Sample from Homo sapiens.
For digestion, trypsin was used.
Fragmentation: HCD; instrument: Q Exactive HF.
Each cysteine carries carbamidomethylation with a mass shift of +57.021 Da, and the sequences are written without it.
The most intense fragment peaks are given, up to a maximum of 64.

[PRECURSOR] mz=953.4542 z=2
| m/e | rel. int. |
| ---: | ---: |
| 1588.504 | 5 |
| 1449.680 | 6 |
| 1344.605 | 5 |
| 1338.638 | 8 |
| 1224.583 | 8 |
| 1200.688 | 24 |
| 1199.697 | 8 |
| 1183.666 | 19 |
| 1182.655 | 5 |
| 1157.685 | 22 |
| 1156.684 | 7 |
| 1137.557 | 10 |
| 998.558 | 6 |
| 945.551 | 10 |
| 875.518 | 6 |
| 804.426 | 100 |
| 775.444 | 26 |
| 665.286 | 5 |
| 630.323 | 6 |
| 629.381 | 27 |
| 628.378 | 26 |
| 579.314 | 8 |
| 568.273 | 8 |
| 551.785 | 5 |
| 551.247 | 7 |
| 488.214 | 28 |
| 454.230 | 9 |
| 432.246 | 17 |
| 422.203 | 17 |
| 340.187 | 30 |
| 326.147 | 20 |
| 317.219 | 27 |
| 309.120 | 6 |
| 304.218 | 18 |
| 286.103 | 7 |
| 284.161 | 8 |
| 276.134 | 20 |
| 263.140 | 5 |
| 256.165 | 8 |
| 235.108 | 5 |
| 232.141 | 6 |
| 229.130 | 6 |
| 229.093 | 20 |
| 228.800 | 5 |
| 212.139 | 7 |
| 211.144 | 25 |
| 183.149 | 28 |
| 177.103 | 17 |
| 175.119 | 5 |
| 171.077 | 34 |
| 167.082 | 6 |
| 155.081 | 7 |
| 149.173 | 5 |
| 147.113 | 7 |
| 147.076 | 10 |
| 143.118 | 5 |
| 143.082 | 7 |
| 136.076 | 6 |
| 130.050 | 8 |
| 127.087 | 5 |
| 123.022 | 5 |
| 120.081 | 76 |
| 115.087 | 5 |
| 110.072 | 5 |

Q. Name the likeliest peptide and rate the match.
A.
1) GGNPLENSGFEPGAFDGLK (0.99)

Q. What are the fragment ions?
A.
m/z 804.426: y8
m/z 120.081: immonium F
m/z 340.187: int. PLE
m/z 488.214: int. PGAFD
m/z 317.219: y3
m/z 326.147: b4
m/z 276.134: int. GAF
m/z 229.093: b3
m/z 422.203: b5-NH3
m/z 432.246: y4
m/z 1137.557: y11
m/z 454.230: int. NPLE
m/z 579.314: y5
m/z 1338.638: y13
m/z 568.273: b6
m/z 1224.583: y12
m/z 551.247: b6-NH3
m/z 147.113: y1
m/z 309.120: b4-NH3
m/z 665.286: b7-NH3

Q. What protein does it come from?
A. Biglycan (BGN, P21810), residues 191 to 209.